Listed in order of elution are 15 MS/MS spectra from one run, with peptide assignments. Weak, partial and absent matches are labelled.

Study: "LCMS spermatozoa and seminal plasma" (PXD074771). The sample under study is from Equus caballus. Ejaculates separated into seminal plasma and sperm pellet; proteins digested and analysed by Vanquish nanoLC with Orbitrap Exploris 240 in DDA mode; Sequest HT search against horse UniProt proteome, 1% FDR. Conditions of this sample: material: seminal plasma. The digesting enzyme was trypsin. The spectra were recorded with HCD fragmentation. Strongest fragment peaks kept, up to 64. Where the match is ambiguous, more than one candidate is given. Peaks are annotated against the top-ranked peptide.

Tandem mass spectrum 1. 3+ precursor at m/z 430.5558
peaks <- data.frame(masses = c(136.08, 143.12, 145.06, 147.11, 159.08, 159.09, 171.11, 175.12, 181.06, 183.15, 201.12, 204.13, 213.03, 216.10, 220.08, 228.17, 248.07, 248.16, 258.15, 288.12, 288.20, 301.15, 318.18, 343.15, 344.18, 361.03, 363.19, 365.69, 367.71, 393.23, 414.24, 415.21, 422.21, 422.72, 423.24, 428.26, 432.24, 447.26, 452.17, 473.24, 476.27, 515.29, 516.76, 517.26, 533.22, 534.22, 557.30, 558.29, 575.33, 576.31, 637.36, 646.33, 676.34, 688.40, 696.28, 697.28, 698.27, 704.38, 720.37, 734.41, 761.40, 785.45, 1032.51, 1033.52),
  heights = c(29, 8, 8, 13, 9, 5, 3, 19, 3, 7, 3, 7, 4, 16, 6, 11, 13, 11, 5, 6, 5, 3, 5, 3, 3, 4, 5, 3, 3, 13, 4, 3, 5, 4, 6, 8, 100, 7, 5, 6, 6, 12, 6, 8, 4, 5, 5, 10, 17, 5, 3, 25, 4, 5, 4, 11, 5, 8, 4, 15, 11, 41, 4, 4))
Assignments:
147.11  y1
447.26  y3
688.40  y5
785.45  y6
393.23  y6^2
473.24  y7^2
1032.51  y8
516.76  y8^2
145.06  b2
557.30  y4-H2O
558.29  y4-NH3
Rank 1: SGISC(cam)PIQK(cam)DK (0.35); else SGISC(cam)PIQKDK(cam) (0.20); else SGISC(cam)PIQKD(cam)K (0.20)

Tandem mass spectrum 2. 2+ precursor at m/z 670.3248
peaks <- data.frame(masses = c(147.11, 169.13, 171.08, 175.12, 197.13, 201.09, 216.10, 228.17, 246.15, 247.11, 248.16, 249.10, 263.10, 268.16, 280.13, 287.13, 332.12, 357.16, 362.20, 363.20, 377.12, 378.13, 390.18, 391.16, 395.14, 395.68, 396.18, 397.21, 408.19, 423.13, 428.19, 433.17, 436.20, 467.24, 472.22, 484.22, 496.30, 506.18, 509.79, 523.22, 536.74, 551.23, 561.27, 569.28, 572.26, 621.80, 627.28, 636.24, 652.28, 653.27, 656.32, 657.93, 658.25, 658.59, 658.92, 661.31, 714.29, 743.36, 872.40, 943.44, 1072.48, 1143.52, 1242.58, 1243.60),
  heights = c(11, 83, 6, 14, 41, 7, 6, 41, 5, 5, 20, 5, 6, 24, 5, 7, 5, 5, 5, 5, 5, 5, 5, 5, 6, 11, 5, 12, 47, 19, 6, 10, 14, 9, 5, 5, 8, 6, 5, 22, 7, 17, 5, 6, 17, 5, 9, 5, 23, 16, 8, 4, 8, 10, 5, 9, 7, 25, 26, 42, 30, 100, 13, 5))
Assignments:
175.12  y1
246.15  y2
496.30  y4
656.32  y5
743.36  y6
872.40  y7
943.44  y8
472.22  y8^2
1072.48  y9
536.74  y9^2
1143.52  y10
572.26  y10^2
1242.58  y11
621.80  y11^2
197.13  b2
268.16  b3
397.21  b4
428.19  y7-NH3^2
169.13  a2
661.31  prec-H2O^2
201.09  internal AE
Rank 1: PVAEAESC(cam)HLAR (0.99)
Theoretical neutral mass: 1338.6350 Da; Explained intensity: 53%

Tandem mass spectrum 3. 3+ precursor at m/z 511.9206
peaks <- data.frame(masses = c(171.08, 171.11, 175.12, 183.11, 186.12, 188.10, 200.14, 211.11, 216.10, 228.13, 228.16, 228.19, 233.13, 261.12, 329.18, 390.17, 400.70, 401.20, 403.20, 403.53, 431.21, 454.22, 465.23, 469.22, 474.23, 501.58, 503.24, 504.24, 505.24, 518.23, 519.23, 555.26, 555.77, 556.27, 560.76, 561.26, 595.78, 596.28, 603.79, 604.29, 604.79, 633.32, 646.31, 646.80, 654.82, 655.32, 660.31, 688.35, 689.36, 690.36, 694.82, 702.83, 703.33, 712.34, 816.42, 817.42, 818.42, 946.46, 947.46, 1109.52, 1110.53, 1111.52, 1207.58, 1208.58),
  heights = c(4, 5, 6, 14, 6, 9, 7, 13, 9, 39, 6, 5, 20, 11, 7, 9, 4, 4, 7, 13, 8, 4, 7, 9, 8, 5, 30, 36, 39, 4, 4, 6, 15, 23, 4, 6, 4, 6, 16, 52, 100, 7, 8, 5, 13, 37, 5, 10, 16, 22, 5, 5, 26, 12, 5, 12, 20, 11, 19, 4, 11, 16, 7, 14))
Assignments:
175.12  y1
503.24  y4
688.35  y6
816.42  y7
228.13  b2
329.18  b3
211.11  b2-NH3
200.14  a2
Rank 1: INTPYEQGKPC(cam)AR (0.75)

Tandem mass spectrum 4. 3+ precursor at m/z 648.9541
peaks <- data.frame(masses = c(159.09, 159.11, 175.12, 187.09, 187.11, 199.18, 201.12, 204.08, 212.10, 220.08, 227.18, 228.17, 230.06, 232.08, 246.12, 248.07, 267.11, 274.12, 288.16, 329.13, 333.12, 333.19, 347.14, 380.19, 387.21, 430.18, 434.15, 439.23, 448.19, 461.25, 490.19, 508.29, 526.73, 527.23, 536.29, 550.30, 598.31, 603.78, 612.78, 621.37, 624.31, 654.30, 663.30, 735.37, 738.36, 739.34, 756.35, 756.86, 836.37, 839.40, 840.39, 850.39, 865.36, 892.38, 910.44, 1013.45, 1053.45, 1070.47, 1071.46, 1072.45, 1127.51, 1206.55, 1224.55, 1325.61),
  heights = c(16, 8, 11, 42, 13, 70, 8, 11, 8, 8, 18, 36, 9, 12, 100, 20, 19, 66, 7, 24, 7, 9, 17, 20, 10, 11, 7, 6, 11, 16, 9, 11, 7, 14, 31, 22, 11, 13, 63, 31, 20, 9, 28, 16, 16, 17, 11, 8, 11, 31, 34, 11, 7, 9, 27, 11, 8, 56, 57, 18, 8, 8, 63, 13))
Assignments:
333.19  y2
461.25  y4
598.31  y5
735.37  y6
850.39  y7
1013.45  y8
1127.51  y9
1224.55  y10
612.78  y10^2
1325.61  y11
663.30  y11^2
756.35  y13^2
836.37  y14^2
274.12  b2
434.15  b3
387.21  y3-NH3
1206.55  y10-H2O
603.78  y10-H2O^2
654.30  y11-H2O^2
246.12  a2
288.16  internal SVT
329.13  internal C(cam)SV-H2O
347.14  internal C(cam)SV
448.19  internal C(cam)SVT
490.19  internal PNYD
159.09  imm(W)
Rank 1: SWC(cam)SVTPNYDHHGAWK (0.99)
Theoretical neutral mass: 1943.8373 Da; Explained intensity: 43%

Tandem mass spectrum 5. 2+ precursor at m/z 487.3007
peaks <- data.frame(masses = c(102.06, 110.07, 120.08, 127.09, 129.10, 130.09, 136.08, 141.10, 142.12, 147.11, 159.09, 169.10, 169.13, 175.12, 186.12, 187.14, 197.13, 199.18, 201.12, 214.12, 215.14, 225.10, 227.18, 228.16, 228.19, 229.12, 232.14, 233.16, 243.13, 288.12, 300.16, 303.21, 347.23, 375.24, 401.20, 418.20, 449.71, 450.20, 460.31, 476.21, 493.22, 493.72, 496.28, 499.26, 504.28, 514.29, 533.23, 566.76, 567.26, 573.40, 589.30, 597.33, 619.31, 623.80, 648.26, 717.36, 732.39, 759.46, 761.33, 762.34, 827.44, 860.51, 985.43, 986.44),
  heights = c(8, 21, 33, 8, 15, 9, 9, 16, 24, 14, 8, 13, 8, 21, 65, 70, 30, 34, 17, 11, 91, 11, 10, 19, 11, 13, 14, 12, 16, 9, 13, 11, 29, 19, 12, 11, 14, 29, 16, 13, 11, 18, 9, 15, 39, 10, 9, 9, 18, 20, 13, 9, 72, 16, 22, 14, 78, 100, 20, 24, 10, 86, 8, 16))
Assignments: none made
Rank 1: no confident match

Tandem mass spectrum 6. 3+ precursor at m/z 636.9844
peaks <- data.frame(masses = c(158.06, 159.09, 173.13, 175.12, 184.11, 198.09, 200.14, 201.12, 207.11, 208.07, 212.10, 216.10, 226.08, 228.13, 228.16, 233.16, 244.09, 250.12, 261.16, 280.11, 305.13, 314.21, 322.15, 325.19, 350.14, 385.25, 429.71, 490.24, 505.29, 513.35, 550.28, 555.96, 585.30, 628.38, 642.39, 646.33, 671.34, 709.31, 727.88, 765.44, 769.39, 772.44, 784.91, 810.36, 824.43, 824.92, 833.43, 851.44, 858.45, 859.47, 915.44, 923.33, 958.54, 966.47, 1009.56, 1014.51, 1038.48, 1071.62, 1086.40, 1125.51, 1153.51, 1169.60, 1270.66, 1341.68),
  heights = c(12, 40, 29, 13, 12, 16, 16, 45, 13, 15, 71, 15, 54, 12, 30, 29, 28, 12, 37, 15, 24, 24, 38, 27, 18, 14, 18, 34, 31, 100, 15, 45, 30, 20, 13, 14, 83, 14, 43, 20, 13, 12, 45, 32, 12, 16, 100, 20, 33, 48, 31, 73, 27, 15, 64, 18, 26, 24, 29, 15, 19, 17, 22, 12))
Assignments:
513.35  y4
628.38  y5
765.44  y6
1009.56  y8
505.29  y8^2
1169.60  y9
585.30  y9^2
1341.68  y11
671.34  y11^2
727.88  y12^2
784.91  y13^2
833.43  y14^2
555.96  y14^3
244.09  b2
200.14  y3-NH3^2
824.43  y14-H2O^2
824.92  y14-NH3^2
226.08  b2-H2O
216.10  a2
325.19  internal PNL
Rank 1: (fo)-SQPNLATC(cam)PFHDPLRK (0.80); else S(fo)QPNLATC(cam)PFHDPLRK (0.10)

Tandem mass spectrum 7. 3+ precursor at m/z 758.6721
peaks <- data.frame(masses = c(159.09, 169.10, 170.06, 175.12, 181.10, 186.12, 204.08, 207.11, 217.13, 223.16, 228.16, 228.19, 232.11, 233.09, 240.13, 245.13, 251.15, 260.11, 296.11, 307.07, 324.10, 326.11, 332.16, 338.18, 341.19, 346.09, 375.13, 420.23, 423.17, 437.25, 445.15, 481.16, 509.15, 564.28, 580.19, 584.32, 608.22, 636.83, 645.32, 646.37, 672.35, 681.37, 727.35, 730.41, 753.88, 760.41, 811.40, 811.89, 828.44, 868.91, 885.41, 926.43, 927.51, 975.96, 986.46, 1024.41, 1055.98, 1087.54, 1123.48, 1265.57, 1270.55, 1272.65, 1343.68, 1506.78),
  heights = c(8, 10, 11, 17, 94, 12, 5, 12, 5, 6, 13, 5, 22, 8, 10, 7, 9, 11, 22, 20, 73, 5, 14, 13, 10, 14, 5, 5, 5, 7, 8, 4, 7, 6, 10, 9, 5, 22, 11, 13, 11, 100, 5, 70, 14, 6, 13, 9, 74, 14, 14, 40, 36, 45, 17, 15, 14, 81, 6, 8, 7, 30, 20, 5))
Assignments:
175.12  y1
338.18  y2
437.25  y3
584.32  y4
681.37  y5
341.19  y5^2
828.44  y6
927.51  y7
1087.54  y8
1272.65  y9
636.83  y9^2
1343.68  y10
672.35  y10^2
753.88  y11^2
811.40  y12^2
868.91  y13^2
926.43  y14^2
975.96  y15^2
1055.98  y16^2
324.10  b2
423.17  b3
420.23  y3-NH3
296.11  a2
217.13  internal FP-CO
232.11  internal C(cam)V-CO
245.13  internal FP
260.11  internal C(cam)V
346.09  internal DDD
375.13  internal C(cam)VD
509.15  internal DDDY
Rank 1: YC(cam)VDDDYAK(cam)C(cam)VFPFVYR (0.90)
Theoretical neutral mass: 2272.9922 Da; Explained intensity: 62%

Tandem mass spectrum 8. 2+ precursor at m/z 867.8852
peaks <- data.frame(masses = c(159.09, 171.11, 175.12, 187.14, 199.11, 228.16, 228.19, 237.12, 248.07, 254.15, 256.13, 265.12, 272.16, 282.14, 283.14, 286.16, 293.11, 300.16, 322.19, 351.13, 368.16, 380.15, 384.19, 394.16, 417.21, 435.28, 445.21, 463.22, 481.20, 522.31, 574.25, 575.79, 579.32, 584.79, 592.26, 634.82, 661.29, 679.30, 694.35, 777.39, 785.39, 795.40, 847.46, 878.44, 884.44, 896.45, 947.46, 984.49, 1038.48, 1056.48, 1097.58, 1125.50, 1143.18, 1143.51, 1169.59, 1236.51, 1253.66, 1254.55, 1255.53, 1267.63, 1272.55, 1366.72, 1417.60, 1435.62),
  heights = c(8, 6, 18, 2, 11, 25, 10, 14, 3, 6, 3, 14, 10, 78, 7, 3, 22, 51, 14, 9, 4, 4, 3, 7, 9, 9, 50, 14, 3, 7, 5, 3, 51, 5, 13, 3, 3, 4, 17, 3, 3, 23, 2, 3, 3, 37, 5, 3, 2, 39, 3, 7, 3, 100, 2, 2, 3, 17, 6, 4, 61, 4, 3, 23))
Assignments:
175.12  y1
322.19  y2
435.28  y3
522.31  y4
579.32  y5
694.35  y6
795.40  y7
896.45  y8
1056.48  y9
1143.51  y10
1272.55  y11
1435.62  y12
199.11  b2
300.16  b3
463.22  b4
592.26  b5
679.30  b6
777.39  y7-H2O
878.44  y8-H2O
1038.48  y9-H2O
1125.50  y10-H2O
1254.55  y11-H2O
1255.53  y11-NH3
1417.60  y12-H2O
282.14  b3-H2O
445.21  b4-H2O
574.25  b5-H2O
661.29  b6-H2O
171.11  a2
272.16  a3
237.12  internal TY-CO
248.07  internal SC(cam)
265.12  internal TY
293.11  internal YE
380.15  internal YES
394.16  internal TYE
Rank 1: (fo)-GLTYESC(cam)TTDGSLFR (0.85)
Theoretical neutral mass: 1733.7567 Da; Explained intensity: 84%

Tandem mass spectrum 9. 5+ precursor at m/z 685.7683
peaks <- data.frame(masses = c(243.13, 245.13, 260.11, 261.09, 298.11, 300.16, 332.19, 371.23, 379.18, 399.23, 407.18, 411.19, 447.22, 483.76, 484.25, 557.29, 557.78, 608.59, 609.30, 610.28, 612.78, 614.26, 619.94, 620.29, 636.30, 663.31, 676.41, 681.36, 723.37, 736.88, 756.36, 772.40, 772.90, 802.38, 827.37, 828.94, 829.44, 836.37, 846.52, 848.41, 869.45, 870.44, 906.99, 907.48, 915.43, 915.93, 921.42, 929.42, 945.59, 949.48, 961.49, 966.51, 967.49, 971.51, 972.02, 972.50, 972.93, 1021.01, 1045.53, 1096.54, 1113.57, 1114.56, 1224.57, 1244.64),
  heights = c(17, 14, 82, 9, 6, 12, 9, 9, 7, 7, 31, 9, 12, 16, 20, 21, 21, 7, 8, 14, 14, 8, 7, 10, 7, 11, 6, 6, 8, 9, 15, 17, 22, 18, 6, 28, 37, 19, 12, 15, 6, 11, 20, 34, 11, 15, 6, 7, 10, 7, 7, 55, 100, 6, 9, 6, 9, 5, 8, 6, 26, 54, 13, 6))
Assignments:
802.38  y14^2
915.43  y16^2
676.41  b7
846.52  b9
945.59  b10
371.23  y3-NH3
915.93  y16^2+i
Rank 1: AVVHGIVLGVPVPFPIPEPDGC(cam)K(cam)SGISC(cam)PIQK (0.25); else AVVHGIVLGVPVPFPIPEPDGC(cam)KSGISC(cam)PIQK(cam) (0.05)

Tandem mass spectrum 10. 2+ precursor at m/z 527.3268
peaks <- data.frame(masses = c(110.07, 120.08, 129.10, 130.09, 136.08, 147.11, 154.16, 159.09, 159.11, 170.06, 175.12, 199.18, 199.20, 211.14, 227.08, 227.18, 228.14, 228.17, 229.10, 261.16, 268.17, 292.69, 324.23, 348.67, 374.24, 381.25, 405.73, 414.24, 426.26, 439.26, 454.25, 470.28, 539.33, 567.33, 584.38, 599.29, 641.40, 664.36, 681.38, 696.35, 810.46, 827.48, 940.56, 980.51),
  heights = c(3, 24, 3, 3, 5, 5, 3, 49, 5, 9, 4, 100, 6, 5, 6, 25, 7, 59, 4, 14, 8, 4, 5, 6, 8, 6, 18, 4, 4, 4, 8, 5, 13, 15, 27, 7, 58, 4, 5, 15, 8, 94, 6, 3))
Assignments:
147.11  y1
261.16  y2
374.24  y3
584.38  y5
292.69  y5^2
641.40  y6
827.48  y7
414.24  y7^2
940.56  y8
227.18  b2
470.28  b4
567.33  b5
129.10  y1-H2O
130.09  y1-NH3
810.46  y7-NH3
405.73  y7-NH3^2
199.18  a2
539.33  a5
211.14  internal PL
268.17  internal GPL
324.23  internal PLI
381.25  internal GPLI
454.25  internal IWGP
159.09  imm(W)
Rank 1: LIWGPLINK (0.99)
Theoretical neutral mass: 1052.6383 Da; Explained intensity: 73%

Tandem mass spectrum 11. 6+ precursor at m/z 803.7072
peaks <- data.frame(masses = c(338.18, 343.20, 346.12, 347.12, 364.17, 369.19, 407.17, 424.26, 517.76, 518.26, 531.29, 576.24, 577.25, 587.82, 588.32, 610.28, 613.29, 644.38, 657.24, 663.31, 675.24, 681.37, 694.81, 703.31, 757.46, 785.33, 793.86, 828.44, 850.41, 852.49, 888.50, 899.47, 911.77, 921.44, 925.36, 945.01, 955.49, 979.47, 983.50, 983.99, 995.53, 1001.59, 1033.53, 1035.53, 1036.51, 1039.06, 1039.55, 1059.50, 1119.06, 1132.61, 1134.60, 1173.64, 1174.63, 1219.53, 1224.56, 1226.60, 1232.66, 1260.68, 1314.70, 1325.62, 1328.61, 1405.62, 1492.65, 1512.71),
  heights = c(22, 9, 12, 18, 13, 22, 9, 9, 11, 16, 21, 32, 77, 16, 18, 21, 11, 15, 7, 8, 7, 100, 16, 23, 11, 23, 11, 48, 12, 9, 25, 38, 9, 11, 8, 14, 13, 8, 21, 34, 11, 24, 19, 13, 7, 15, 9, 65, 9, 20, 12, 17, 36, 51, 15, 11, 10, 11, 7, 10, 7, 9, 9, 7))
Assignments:
850.41  y7
1224.56  y10
1325.62  y11
663.31  y11^2
911.77  y23^3
407.17  b3
Rank 1: C(cam)VFPFVYRGLTYESC(cam)TTDGSLFRISWC(cam)SVTPNYDHHGAWK selected as M+3 (0.60)

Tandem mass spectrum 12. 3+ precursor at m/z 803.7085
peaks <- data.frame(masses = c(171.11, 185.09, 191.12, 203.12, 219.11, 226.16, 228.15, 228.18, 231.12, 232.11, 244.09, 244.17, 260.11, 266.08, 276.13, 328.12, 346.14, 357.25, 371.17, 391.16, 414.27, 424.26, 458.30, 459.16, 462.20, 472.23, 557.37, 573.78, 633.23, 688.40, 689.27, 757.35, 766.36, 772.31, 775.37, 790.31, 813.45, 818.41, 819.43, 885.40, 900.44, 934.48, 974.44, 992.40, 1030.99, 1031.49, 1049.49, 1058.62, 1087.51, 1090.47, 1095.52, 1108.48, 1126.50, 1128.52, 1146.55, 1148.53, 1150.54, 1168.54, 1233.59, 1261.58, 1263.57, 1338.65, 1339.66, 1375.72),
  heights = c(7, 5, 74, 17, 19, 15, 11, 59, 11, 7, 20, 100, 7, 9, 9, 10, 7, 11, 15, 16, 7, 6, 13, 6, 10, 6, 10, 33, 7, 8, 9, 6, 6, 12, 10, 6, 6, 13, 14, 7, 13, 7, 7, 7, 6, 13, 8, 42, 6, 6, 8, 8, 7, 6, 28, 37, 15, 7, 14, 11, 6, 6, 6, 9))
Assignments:
244.17  y2
357.25  y3
458.30  y4
557.37  y5
688.40  y6
819.43  y7
934.48  y8
1049.49  y9
1146.55  y10
573.78  y10^2
219.11  b2
633.23  b5
1263.57  b11
226.16  y2-H2O
1031.49  y9-H2O
1087.51  y19-NH3^2
191.12  a2
328.12  internal PDD
459.16  internal PDDM
689.27  internal PDDMMV
Rank 1: AFQDFYPTVGLPDDMMVTLPK and an aluminium ion in place of three protons (+23.958 Da), position not fixed by the fragments (0.90)

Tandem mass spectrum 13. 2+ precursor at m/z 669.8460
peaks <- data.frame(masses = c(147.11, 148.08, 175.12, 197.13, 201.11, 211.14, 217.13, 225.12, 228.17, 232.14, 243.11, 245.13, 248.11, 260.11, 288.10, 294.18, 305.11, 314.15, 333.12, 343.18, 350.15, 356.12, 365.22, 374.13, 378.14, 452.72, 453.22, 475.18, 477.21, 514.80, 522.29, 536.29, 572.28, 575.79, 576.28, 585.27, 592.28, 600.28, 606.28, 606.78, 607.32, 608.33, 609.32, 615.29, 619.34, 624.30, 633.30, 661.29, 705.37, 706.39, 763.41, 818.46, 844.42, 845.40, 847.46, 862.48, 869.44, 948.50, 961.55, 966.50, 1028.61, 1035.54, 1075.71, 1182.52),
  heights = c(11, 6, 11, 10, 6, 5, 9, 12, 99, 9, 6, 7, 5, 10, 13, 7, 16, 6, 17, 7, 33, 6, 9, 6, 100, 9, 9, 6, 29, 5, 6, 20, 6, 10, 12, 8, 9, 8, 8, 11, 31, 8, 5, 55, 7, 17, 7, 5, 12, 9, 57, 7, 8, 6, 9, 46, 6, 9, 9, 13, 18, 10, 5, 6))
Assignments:
147.11  y1
294.18  y2
365.22  y3
536.29  y5
607.32  y6
706.39  y7
763.41  y8
862.48  y9
961.55  y10
378.14  b2
477.21  b3
576.28  b4
633.30  b5
615.29  b5-H2O
350.15  a2
243.11  internal AGN
314.15  internal AGNA
Rank 1: (fo)-WYVVGVAGNAFK (0.90)
Theoretical neutral mass: 1337.6768 Da; Explained intensity: 47%

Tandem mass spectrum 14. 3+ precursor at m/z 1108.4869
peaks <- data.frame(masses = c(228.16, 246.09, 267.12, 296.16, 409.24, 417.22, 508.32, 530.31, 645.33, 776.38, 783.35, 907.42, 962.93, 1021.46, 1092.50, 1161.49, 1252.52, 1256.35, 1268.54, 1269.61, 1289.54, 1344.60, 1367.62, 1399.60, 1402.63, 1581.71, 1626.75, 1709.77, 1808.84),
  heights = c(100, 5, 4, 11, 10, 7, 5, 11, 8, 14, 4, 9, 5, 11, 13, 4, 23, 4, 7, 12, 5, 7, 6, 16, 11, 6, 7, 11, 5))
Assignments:
417.22  y3
530.31  y4
645.33  y5
776.38  y6
907.42  y7
1021.46  y8
1092.50  y9
1252.52  y10
1399.60  y11
1626.75  y13
1161.49  b10
1289.54  b11
1402.63  b12
783.35  b13^2
246.09  internal MN
Rank 1: GC(cam)MEGLFHQTQLYMNLFC(cam)ANMMDLNQR selected as M+1 (0.99)
Theoretical neutral mass: 3321.4320 Da; Explained intensity: 43%

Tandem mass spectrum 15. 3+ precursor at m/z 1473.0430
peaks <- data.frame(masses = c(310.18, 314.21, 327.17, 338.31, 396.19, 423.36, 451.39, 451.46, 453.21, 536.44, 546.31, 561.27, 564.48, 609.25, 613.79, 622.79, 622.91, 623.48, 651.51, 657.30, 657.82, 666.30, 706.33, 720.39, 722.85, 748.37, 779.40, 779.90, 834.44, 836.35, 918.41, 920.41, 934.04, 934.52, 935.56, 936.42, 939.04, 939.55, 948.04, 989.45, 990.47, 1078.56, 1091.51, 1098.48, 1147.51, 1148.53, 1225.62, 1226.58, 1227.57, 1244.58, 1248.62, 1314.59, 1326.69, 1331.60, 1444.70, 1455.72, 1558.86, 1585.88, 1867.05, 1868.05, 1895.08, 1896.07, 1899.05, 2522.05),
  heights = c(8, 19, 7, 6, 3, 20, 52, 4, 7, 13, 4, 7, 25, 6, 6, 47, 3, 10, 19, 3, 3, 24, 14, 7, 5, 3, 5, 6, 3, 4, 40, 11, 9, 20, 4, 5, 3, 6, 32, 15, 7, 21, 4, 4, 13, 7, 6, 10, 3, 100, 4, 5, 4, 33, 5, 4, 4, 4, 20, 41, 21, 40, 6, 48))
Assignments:
720.39  y6
834.44  y7
1078.56  y9
1225.62  y10
1326.69  y11
1455.72  y12
561.27  b5
Rank 1: DLFNAIATGN(deam)YPSWTLYIQVMTFDQAETFPFNPFDLTK (0.25); else DLFNAIATGNYPSWTLYIQVMTFDQAETFPFNPFDLTK selected as M+1 (0.20); else DLFNAIATGNYPSWTLYIQ(deam)VMTFDQAETFPFNPFDLTK (0.05)